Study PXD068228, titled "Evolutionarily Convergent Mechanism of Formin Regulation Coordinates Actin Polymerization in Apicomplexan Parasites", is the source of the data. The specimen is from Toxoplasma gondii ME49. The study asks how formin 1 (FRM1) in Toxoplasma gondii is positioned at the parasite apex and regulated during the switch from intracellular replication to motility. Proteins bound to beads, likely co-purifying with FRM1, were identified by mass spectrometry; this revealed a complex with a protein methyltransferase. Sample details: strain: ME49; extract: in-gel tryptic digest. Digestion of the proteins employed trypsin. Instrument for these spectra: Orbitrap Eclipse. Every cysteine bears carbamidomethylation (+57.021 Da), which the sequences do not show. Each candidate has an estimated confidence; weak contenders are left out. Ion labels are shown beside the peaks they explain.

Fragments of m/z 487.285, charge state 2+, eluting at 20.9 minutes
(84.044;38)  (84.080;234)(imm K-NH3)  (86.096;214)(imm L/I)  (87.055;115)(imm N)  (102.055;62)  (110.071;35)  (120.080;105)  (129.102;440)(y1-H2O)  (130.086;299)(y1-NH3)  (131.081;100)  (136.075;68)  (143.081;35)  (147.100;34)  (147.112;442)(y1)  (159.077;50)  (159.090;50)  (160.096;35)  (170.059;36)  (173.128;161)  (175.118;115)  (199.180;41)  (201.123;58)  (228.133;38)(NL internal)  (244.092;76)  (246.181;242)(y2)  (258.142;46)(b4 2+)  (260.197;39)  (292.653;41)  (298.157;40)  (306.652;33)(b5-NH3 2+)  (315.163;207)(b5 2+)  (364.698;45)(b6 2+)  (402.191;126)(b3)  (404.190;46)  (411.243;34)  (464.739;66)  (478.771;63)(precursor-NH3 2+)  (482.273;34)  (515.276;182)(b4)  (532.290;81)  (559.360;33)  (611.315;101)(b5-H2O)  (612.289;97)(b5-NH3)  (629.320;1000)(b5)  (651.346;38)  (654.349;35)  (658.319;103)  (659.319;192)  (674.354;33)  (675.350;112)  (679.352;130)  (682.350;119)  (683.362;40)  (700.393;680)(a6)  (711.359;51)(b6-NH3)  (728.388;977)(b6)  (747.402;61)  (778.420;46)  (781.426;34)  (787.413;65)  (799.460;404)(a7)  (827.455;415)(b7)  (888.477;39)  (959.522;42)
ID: RMNLNVVK - highly likely
Modified residues: none; Molecular formula: C41H76N14O11S; Backbone bonds with an ion: 5 of 7; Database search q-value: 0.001; Species: Toxoplasma gondii; Neutral mass: 972.555 Da; Order not fixed by the main ion series: R1-N3